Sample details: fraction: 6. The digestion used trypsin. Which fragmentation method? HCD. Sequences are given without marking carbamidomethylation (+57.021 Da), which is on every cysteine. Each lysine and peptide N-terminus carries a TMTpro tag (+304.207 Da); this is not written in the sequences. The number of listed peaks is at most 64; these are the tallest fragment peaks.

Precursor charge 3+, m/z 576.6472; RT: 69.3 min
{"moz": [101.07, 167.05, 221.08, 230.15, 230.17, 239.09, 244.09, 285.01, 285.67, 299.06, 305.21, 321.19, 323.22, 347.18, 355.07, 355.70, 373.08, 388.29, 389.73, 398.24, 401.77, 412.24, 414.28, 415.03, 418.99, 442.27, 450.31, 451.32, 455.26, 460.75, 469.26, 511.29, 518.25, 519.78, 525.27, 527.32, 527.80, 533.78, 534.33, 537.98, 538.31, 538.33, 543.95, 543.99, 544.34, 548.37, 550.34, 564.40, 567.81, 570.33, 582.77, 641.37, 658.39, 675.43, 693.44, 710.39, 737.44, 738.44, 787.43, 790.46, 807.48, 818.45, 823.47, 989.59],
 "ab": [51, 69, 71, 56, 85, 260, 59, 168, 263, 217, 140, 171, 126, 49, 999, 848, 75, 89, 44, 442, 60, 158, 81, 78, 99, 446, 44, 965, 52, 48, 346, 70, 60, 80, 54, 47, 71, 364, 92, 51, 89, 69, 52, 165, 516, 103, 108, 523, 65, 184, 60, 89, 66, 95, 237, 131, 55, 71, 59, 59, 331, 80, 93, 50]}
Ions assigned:
* 451.32 = y1
* 564.40 = y2
* 693.44 = y3
* 807.48 = y4
* 442.27 = b1
* 570.33 = b2
* 285.67 = b2(2+)
* 641.37 = b3
* 321.19 = b3(2+)
* 518.25 = b6(2+)
* 582.77 = b7(2+)
* 675.43 = y3-H2O
* 790.46 = y4-NH3
* 989.59 = y6-H3PO4
* 710.39 = b4-H3PO4
* 355.70 = b4-H3PO4(2+)
* 823.47 = b5-H3PO4
* 412.24 = b5-H3PO4(2+)
* 469.26 = b6-H3PO4(2+)
* 533.78 = b7-H3PO4(2+)
* 414.28 = a1
* 543.99 = prec-H3PO4(3+)
* 244.09 = NE internal
* 101.07 = imm Q
* 305.21 = tag ion
Sequences that fit: {"HQAS[+79.9663]INELK": "99%"}
PTMs: phosphorylation on S4 | Monoisotopic mass: 1726.9264 Da | Mass error: -3.8 ppm | Share of listed intensity explained: 55% | Neutral mass: 1726.920 Da